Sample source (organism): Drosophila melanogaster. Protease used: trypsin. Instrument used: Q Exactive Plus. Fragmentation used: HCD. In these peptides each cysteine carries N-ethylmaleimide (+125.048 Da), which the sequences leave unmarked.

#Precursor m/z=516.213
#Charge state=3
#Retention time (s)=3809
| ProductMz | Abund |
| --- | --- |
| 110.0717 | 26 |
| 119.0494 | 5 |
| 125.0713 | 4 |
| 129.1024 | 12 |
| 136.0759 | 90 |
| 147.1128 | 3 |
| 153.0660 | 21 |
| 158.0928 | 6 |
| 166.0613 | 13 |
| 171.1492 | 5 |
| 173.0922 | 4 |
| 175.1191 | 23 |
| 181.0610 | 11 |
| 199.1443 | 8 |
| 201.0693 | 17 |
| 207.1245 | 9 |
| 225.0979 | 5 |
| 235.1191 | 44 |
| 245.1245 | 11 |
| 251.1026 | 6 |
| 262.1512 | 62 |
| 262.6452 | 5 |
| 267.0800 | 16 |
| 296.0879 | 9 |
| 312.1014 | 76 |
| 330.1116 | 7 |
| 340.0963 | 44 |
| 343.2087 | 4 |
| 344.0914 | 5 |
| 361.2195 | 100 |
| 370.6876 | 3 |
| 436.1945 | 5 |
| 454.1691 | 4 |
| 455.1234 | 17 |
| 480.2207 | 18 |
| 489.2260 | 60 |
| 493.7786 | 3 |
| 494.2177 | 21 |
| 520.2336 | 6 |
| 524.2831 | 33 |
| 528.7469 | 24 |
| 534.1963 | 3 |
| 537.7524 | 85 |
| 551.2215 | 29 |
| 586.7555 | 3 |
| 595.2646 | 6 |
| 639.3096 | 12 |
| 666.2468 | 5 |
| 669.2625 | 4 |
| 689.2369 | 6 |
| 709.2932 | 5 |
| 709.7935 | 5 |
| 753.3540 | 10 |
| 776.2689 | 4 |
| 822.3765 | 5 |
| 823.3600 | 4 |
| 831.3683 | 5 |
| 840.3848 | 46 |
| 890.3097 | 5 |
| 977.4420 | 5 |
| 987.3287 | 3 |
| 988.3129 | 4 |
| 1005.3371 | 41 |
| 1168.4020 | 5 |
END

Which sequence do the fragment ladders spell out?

The precursor ion at m/z 516.213 carries charge 3+, so its neutral mass is 1545.617 Da.

In the y series, reading runs from the C-terminus and begins at water plus a proton (19.018):
y1 175.1191: +156.1013 = R
y2 262.1512: +87.0321 = S
y3 361.2195: +99.0683 = V
y4 524.2831: +163.0636 = Y
y5 639.3096: +115.0265 = D
y6 753.3540: +114.0444 = N
y7 840.3848: +87.0308 = S
y8 977.4420: +137.0572 = H
Intact peptide (MH+) less the final y ion: 569.18 = residues not identified by this step

Putting the steps together: {569.18}HSNDYVSR. This is not a full sequence.

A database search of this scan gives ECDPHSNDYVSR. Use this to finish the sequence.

569.18 Da is EC(+125.05)DP, whose residues add up to 569.179.
Calculated mass 1545.615 Da; observed 1545.617 Da.

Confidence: 99%
Fragment matches: 110.0717 = imm H, 136.0759 = imm Y, 158.0928 = y1-NH3, 175.1191 = y1, 207.1245 = internal PH-CO, 225.0979 = internal HS, 235.1191 = internal PH, 245.1245 = y2-NH3, 262.1512 = y2, 262.6452 = y4^2+, 330.1116 = a2, 340.0963 = b2-H2O, 343.2087 = y3-H2O, 344.0914 = internal CD, 361.2195 = y3, 436.1945 = internal PHSN, 454.1691 = internal HSND, 455.1234 = b3-H2O, 480.2207 = y8-H2O^2+, 489.2260 = y8^2+, 524.2831 = y4, 528.7469 = y9-H2O^2+, 537.7524 = y9^2+, 551.2215 = internal PHSND, 586.7555 = y10-NH3^2+, 595.2646 = y10^2+, 639.3096 = y5, 689.2369 = b5-H2O, 709.2932 = y11^2+, 709.7935 = y11^2+ 13C, 753.3540 = y6, 776.2689 = b6-H2O, 822.3765 = y7-H2O, 823.3600 = y7-NH3, 840.3848 = y7, 890.3097 = b7-H2O, 977.4420 = y8, 1005.3371 = b8-H2O, 1168.4020 = b9-H2O